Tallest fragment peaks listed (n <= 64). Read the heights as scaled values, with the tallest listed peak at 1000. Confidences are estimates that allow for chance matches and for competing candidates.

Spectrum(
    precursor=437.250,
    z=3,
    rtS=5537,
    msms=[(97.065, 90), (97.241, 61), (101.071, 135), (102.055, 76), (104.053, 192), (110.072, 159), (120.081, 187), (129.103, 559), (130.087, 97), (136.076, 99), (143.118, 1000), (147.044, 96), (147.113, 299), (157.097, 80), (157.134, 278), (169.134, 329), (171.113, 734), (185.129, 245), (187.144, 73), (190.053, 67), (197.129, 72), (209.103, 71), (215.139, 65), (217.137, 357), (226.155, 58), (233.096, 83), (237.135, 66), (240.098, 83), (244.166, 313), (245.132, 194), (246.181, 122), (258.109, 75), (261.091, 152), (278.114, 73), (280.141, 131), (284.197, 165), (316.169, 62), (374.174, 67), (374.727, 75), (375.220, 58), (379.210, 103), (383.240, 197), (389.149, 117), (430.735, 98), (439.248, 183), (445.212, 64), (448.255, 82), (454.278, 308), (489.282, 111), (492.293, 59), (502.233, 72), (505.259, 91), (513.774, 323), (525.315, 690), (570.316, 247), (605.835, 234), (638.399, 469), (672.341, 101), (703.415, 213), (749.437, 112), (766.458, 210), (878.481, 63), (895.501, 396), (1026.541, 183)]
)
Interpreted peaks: {"147.113": "y(1) +K", "246.181": "y(2) +V", "383.240": "y(3) +H", "454.278": "y(4) +A", "525.315": "y(5) +A", "638.399": "y(6) +L", "766.458": "y(7) +Q", "895.501": "y(8) +E", "448.255": "y(8)^2", "1026.541": "y(9) +M", "513.774": "y(9)^2", "570.316": "y(10)^2 +L", "605.835": "y(11)^2 +A", "171.113": "b(2) +VA", "284.197": "b(3) +L", "672.341": "b(6) +MEQ", "129.103": "y(1)-H2O", "130.087": "y(1)-NH3", "749.437": "y(7)-NH3", "375.220": "y(7)-NH3^2", "878.481": "y(8)-NH3", "439.248": "y(8)-H2O^2", "505.259": "y(9)-NH3^2", "143.118": "a(2)", "157.134": "internal AL-CO", "185.129": "internal AL", "209.103": "internal AH", "217.137": "internal LM-CO", "233.096": "internal ME-CO", "237.135": "internal HV", "240.098": "internal EQ-H2O", "245.132": "internal LM", "258.109": "internal EQ", "261.091": "internal ME", "280.141": "internal AAH", "316.169": "internal ALM", "374.174": "internal LME", "379.210": "internal AAHV", "389.149": "internal MEQ", "445.212": "internal ALME", "502.233": "internal LMEQ", "101.071": "imm. Q", "102.055": "imm. E", "104.053": "imm. M", "110.072": "imm. H"}
Call: VALMEQLAAHVK - 99%
Mods: none
Molecular formula: C58H100N16O16S
Intensity explained: 81%
Cleavages seen: 11 of 11
Protein match: Vacuolar protein sorting-associated protein 33A (car, Q9Y1I2)
Protein positions: 88-99
Species: Drosophila melanogaster
Order not shown by the fragments: none

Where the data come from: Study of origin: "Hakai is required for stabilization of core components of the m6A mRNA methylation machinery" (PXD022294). Taxon: Drosophila melanogaster. S2R+ cells depleted by dsRNA over 6 days, MG132 for 6 h before RIPA lysis; SILAC heavy/light lysates mixed 1:1, in-gel trypsin digestion, C18 StageTips; LC-MS/MS on Q Exactive Plus, MaxQuant quantification. The sample: strain: S2R+; material: cells; silac mix: Hakai knockdown (heavy) vs lacZ control knockdown (light), forward. The digest was prepared with trypsin. The mass spectrometer used was Q Exactive Plus, with HCD as the fragmentation method.